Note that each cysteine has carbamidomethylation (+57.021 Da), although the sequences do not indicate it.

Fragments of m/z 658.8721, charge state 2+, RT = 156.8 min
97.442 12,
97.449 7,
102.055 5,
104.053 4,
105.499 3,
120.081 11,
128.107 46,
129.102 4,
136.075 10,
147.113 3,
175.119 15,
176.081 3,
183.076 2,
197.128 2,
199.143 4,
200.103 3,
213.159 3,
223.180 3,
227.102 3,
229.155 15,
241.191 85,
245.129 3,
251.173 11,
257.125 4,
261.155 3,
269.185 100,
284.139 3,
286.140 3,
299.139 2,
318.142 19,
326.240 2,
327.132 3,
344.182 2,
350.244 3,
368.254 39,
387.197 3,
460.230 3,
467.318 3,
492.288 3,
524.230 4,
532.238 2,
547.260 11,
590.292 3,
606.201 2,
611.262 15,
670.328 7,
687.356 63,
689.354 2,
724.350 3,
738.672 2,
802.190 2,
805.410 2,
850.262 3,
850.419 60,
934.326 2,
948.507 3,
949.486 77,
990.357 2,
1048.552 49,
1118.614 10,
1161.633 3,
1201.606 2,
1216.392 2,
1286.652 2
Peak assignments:
269.185,b2
241.191,a2
949.486,y7
687.356,y5
850.419,y6
1048.552,y8
128.107,a1
368.254,b3
175.119,y1
251.173,b2-H2O
136.075,Imm-Y
670.328,y5-NH3
199.143,internal-VV
284.139,internal-PW
213.159,internal-LV
1161.633,y9
467.318,b4
387.197,y3-NH3
350.244,b3-H2O
344.182,y5^2
Sequence: (+42.01)-LLVVYPWTQR 80%

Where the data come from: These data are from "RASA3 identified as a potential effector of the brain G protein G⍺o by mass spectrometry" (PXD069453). Biological source: Mus musculus. The proteins were cleaved with trypsin. Acquired on Q Exactive Plus with HCD.